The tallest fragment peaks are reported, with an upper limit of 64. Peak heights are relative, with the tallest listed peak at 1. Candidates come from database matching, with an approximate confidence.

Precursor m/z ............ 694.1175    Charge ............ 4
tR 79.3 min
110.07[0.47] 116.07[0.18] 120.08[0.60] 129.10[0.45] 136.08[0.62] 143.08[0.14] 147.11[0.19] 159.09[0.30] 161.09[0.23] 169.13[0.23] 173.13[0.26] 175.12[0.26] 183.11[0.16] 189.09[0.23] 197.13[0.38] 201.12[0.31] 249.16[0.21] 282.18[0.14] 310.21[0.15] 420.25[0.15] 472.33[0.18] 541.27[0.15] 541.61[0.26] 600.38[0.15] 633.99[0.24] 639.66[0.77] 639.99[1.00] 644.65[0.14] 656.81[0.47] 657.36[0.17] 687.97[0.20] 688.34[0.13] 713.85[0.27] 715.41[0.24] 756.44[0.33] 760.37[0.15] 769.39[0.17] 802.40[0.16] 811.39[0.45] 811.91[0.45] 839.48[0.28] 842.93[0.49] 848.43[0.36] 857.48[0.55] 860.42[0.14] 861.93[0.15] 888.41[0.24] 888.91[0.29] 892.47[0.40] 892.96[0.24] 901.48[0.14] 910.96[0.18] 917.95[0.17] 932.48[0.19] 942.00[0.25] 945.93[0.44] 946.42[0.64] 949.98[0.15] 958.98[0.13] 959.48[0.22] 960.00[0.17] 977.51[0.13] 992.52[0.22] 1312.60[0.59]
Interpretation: KAGWTIVTPPTPVIPDDHPLWMSSK, high
PTMs: none
Elemental formula: C129H197N31O35S
Monoisotopic mass: 2772.4309 Da
Bonds covered: 9 of 24
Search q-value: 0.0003
Precursor neutral mass: 2772.441 Da
Fragment matches: 639.99 = y17^3+ isotope; 639.66 = y17^3+; 120.08 = b3-H2O^2+; 1312.60 = y11; 857.48 = b8; 110.07 = imm(H); 656.81 = y11^2+; 129.10 = y1-H2O; 848.43 = y7; 756.44 = b7; 159.09 = imm(W); 839.48 = b8-H2O; 541.61 = y14^3+ isotope; 161.09 = y3^2+; 959.48 = y17^2+ isotope; 147.11 = y1; 657.36 = b6; 183.11 = b2-NH3; 802.40 = y14-H2O^2+; 310.21 = int PVI; 949.98 = y17-H2O^2+; 861.93 = y15^2+; 420.25 = b8-H2O^2+; 541.27 = y14^3+; 958.98 = y17^2+

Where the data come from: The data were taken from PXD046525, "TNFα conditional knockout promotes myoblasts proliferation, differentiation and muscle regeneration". Sample source (organism): Mus musculus. Sample details: material: primary myoblasts; genotype: floxed control (Tnf flox); time: 2 days differentiation; extract: cytoplasmic protein fraction. Cleavage enzyme: trypsin. Instrument: Orbitrap Exploris 480, HCD.